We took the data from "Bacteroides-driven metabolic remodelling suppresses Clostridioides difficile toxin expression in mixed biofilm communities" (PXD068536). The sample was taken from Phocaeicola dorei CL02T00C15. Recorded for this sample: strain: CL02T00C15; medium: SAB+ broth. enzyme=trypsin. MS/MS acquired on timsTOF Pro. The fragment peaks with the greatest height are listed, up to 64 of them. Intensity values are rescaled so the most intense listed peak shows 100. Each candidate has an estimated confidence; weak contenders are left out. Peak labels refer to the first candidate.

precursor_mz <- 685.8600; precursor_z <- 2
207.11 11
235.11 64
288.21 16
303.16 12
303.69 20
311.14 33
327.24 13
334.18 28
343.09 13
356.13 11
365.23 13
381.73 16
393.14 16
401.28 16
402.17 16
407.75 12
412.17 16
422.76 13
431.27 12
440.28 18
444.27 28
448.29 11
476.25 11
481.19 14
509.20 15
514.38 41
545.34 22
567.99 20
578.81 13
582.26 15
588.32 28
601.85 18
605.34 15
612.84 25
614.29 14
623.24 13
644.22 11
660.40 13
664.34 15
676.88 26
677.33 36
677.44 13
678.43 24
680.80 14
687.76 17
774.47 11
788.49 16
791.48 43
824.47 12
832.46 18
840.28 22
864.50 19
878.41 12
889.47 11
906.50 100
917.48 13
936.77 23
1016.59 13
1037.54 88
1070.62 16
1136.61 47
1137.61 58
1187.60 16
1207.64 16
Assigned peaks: [(288.21, "y2 +LR"), (401.28, "y3 +L"), (677.44, "y5 +YL"), (791.48, "y6 +N"), (906.50, "y7 +D"), (1037.54, "y8 +M"), (1136.61, "y9 +V"), (1207.64, "y10 +A"), (235.11, "b2 +YA"), (334.18, "b3 +V"), (660.40, "y5-NH3"), (889.47, "y7-NH3"), (207.11, "a2"), (393.14, "int(DNY)"), (1137.61, "y9 M+1")]
Proposed peptide: YAVMDNYLLLR, probability 99%
Chemical formula: C63H99N15O17S; Matched intensity: 39%; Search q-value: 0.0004; Neutral mass: 1369.705 Da; Order taken from the database: Y7-L8, L10-R11